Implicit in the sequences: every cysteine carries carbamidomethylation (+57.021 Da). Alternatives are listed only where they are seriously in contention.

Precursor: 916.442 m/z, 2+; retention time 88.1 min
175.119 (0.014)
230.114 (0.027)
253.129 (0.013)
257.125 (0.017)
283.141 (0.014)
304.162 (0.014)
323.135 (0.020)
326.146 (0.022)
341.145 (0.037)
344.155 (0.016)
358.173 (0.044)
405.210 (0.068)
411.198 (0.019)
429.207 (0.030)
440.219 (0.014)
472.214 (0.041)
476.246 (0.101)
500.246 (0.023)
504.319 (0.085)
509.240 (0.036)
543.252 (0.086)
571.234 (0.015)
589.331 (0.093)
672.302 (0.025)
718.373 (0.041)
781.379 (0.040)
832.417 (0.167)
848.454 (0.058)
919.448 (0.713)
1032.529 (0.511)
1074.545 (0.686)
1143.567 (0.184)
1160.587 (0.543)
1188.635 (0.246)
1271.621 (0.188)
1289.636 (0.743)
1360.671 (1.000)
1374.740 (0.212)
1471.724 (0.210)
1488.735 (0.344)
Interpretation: (carb)-ATQQAEQLSNELATER, likely, 75% or none of these, unlikely, 25%
Observed mass: 1830.869 Da
Peak annotations: 175.12 [y1], 230.11 [internal TQ], 257.13 [internal QQ], 304.16 [y2], 326.15 [b3-H2O], 344.16 [b3], 358.17 [internal TQQ], 405.21 [y3], 429.21 [internal TQQA], 472.21 [b4], 476.25 [y4], 543.25 [b5], 589.33 [y5], 672.30 [b6], 718.37 [y6], 832.42 [y7], 919.45 [y8], 1032.53 [y9], 1143.57 [y10-NH3], 1160.59 [y10], 1271.62 [y11-H2O], 1289.64 [y11], 1360.67 [y12], 1488.74 [y13]

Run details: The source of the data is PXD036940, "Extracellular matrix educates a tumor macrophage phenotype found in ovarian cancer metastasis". Source organism: Homo sapiens. The sample: clinical group: ovarian cancer metastasis; extract: ECM enrichment, urea solubilization, trypsin digest. The enzyme used for digestion was trypsin. Instrument used: Q Exactive.